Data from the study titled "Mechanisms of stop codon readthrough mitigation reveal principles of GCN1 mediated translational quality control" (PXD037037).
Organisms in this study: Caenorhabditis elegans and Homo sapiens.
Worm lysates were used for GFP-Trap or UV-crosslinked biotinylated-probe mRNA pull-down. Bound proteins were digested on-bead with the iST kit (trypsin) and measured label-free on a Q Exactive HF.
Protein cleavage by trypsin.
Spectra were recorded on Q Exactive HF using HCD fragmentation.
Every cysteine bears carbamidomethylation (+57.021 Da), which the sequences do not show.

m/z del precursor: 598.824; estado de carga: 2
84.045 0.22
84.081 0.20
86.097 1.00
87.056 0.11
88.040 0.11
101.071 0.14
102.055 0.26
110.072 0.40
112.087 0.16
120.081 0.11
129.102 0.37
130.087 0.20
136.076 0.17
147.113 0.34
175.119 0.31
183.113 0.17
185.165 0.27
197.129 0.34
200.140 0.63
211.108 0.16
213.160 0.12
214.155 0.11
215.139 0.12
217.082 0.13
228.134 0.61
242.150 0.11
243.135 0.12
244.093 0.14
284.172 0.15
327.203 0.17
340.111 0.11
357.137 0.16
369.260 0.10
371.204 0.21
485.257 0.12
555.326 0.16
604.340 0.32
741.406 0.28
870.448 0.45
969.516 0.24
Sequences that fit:
1. NLVEHSAIASR (firm)
PTMs: none; Molecular formula: C50H85N17O17; Explained intensity: 63%; Backbone bonds with an ion: 5 of 10; Source protein: EGF-like domain-containing protein (kola-5, Q9XUF9); Location: 741-751; Neutral mass: 1195.633 Da; Residues the ladder does not order: N1-L2, S6-S10
Ion assignments:
84.045 0.22 immonium E-H2O
84.081 0.20 unknown
86.097 1.00 immonium L/I
87.056 0.11 a1
88.040 0.11 unknown
101.071 0.14 unknown
102.055 0.26 immonium E
110.072 0.40 immonium H
112.087 0.16 immonium R-NH3
120.081 0.11 unknown
129.102 0.37 unknown
130.087 0.20 unknown
136.076 0.17 unknown
147.113 0.34 unknown
175.119 0.31 y1
183.113 0.17 unknown
185.165 0.27 int(LV-CO)
197.129 0.34 unknown
200.140 0.63 a2
211.108 0.16 b2-NH3
213.160 0.12 int(LV)
214.155 0.11 unknown
215.139 0.12 unknown
217.082 0.13 unknown
228.134 0.61 b2
242.150 0.11 unknown
243.135 0.12 unknown
244.093 0.14 unknown
284.172 0.15 unknown
327.203 0.17 b3
340.111 0.11 unknown
357.137 0.16 unknown
369.260 0.10 unknown
371.204 0.21 y7^2
485.257 0.12 y9^2
555.326 0.16 unknown
604.340 0.32 y6
741.406 0.28 y7
870.448 0.45 y8
969.516 0.24 y9